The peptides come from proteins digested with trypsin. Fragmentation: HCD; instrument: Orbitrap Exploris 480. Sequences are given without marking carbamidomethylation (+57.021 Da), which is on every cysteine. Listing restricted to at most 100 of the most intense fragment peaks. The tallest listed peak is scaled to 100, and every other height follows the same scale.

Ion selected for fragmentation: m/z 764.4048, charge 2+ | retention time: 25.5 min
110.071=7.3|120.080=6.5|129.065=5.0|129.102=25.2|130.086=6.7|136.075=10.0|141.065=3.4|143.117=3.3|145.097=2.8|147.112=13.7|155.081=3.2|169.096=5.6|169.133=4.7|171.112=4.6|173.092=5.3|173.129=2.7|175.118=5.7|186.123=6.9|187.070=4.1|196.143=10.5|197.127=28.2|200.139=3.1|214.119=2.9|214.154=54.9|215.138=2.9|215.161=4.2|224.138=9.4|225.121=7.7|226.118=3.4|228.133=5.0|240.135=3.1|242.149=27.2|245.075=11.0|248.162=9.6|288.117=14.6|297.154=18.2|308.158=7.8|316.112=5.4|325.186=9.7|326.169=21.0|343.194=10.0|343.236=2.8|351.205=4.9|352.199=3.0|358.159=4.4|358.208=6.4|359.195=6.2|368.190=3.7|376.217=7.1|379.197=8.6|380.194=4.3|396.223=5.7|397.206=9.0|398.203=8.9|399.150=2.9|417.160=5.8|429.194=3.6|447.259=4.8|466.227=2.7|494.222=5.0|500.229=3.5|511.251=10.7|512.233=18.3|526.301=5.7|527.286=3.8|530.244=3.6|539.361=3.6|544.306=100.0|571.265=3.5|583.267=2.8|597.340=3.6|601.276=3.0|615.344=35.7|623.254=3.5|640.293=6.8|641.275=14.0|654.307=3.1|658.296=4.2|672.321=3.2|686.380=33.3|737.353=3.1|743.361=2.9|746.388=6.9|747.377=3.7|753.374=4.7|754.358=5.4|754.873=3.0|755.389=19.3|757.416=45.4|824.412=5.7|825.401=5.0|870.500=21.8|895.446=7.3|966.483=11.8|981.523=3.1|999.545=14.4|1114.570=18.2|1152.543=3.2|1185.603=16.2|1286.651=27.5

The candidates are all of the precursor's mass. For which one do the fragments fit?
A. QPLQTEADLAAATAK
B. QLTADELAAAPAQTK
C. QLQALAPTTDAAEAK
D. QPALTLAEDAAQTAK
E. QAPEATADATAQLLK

The answer is QLTADELAAAPAQTK, option B. Matches (b and y ions) = 2 for A, 16 for B, 3 for C, 4 for D and 2 for E.

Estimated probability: 99%
Peak annotations:
- 544.306: y5
- 214.154: a2
- 757.416: y8
- 615.344: y6
- 686.380: y7
- 197.127: int LT-18
- 1286.651: y13
- 242.149: b2
- 129.102: y1-18
- 870.500: y9
- 326.169: b3-17
- 755.389: p-18^2
- 512.233: b5-17
- 297.154: int PAQ
- 1114.570: y11
- 1185.603: y12
- 288.117: int TAD
- 999.545: y10
- 641.275: b6-17
- 147.112: y1
- 966.483: b10-18
- 245.075: int DE
- 511.251: b5-18
- 343.194: b3
- 325.186: b3-18
- 248.162: y2
- 224.138: b2-18
- 397.206: b4-17
- 398.203: int PAQT
- 225.121: b2-17
- 895.446: b9-18
- 376.217: y3
- 640.293: b6-18
- 130.086: y1-17
- 358.208: y3-18
- 359.195: y3-17
- 417.160: int TADE
- 396.223: b4-18
- 824.412: b8-18
- 526.301: y5-18
- 169.096: int AP
- 754.358: b7-17
- 316.112: int ADE
- 173.092: int TA
- 825.401: b8-17
- 447.259: y4
- 753.374: b7-18
- 358.159: int DEL
- 658.296: b6
- 187.070: int AD
- 368.190: int APAQ
- 429.194: int ADEL
- 155.081: int TA-18
- 981.523: y10-18
- 240.135: int AAP
- 214.119: int AAA
- 215.138: int LT
- 145.097: int TA-28